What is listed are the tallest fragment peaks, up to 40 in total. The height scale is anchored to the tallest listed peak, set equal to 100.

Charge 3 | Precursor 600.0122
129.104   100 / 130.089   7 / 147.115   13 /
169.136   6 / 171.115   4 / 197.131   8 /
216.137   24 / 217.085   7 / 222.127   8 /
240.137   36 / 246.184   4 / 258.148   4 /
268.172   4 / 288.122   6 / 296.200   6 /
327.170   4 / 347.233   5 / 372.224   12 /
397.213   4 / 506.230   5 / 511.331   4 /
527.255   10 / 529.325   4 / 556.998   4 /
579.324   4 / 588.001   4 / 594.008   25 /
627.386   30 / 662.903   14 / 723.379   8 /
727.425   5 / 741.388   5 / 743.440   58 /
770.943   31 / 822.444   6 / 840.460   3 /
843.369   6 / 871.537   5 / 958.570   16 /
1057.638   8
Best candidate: EKSEAPVVSKPAVETVK - 99%
Precursor mass error: +14.7 ppm
Intensity explained: 95%
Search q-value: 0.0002
Precursor neutral mass: 1797.015 Da
Peak annotations:
129.104 y1-H2O
130.089 y1-NH3
147.115 y1
169.136 PV-CO internal
171.115 AV internal
197.131 PV internal
216.137 KS internal
217.085 SE internal
240.137 b2-H2O
246.184 y2
258.148 b2
268.172 APV internal
288.122 SEA internal
296.200 PVV internal
327.170 b3-H2O
347.233 y3
372.224 y7 2+
397.213 EAPV internal
511.331 PVVSK internal
527.255 b5-H2O
529.325 y10 2+
556.998 y16 3+
594.008 precursor-H2O 3+
627.386 y12 2+
662.903 y13 2+
723.379 b7-H2O
727.425 y14 2+
741.388 b7
743.440 y7
770.943 y15 2+
822.444 b8-H2O
840.460 b8
871.537 y8
958.570 y9
1057.638 y10

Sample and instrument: Conditions of this sample: material: bacterial cells; medium: meat simulation medium; time: exponential growth phase. Peptides were produced with trypsin as the protease. Fragmentation by HCD; spectra measured on Q Exactive HF-X.